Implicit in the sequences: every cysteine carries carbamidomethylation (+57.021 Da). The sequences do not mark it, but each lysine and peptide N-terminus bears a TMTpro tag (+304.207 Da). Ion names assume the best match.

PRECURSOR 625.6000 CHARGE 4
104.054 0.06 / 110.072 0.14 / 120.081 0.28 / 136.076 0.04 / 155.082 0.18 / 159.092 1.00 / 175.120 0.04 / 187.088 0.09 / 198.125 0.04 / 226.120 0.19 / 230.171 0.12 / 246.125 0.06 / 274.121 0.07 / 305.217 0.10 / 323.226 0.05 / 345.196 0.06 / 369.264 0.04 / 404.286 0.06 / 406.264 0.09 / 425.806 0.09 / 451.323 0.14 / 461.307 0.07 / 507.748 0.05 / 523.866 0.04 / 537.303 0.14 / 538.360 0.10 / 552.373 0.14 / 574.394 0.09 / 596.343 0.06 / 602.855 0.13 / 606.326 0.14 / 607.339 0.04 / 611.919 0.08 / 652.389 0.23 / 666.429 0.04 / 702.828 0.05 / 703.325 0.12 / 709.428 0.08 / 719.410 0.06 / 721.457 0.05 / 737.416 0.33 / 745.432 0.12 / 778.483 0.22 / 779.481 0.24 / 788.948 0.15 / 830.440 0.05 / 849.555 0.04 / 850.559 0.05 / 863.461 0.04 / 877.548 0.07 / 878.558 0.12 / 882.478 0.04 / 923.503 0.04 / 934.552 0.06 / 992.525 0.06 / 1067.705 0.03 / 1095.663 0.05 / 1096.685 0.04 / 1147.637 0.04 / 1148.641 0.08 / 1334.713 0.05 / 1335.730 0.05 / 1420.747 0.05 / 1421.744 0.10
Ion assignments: 451.323 y1, 538.360 y2, 934.552 y6, 602.855 y8²⁺, 652.389 y9²⁺, 745.432 y10²⁺, 788.948 y11²⁺, 406.264 b1, 537.303 b2, 737.416 b4, 923.503 b5, 606.326 b3-H2O, 719.410 b4-H2O, 992.525 b6-H2O, 596.343 a3, 709.428 a4, 155.082 int(PG), 246.125 int(WS-CO), 274.121 int(WS), 104.054 Imm-M, 159.092 Imm-W, 305.217 tag ion
Call: TMSLWSWVNRPGELSK [0.99]
Modified residues: only the fixed ones; Formula: C101[13C]14H181N25[15N]4O30S; Explained intensity: 50%; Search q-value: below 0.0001; Protein match: Myotubularin-related protein 9 (Mtmr9, Q9Z2D0); Position in protein: 454-469; Organism: Mus musculus; Precursor neutral mass: 2498.371 Da

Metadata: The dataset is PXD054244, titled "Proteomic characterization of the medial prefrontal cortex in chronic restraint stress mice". Biological source: Mus musculus. Experimental condition: material: medial prefrontal cortex. Digestion enzyme: trypsin. Analysis was carried out on Orbitrap Fusion Lumos.